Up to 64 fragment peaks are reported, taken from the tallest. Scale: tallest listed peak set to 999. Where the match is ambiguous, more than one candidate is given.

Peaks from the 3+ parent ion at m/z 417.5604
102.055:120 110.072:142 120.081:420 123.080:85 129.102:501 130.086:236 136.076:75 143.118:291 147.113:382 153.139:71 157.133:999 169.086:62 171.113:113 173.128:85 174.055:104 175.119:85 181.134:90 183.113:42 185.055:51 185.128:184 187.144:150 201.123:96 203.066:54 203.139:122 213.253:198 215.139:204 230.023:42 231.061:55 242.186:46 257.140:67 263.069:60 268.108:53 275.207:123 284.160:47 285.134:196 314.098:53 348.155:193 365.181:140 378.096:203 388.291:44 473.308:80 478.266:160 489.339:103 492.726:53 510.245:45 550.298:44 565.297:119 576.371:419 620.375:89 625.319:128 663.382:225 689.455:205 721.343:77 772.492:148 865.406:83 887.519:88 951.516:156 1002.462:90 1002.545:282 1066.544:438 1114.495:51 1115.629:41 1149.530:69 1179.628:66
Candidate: ALDDM[Oxidation]ISTLKK
Match confidence: 0.99
Next best: nothing close
Modified residues: oxidation on M5 | Formula: C53H95N13O19S | Calculated mass: 1249.6588 Da | Precursor error: +0.5 ppm | Cleavages seen: 9 of 10 | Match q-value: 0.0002 | Source protein: T-complex protein 1 subunit gamma (CCT3, P49368) | Residues: 129-139 | Order not shown by the fragments: D4-M5
Labelled peaks: y1-H2O (129.102), y1-NH3 (130.086), y1 (147.113), a2 (157.133), b2 (185.128), y2 (275.207), internal DDM[Oxidation] (378.096), y3 (388.291), y4 (489.339), y5 (576.371), y6 (689.455), y7-CH4SO (772.492), y8-CH4SO (887.519), y8 (951.516), y9-CH4SO (1002.545), y9 (1066.544), y10-CH4SO (1115.629), y10 (1179.628)

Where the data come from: Source organism: Homo sapiens. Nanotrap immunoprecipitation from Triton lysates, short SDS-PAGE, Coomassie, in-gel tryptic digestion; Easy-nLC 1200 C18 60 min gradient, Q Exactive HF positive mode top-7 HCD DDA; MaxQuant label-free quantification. Sample conditions: strain: U2OS; material: cell lysate pull-down (bound fraction); extract: nanotrap immunoprecipitation. The enzyme used for digestion was trypsin. Instrument used: Q Exactive HF. Fragments with a clear isotope pattern were recalculated as singly charged ions.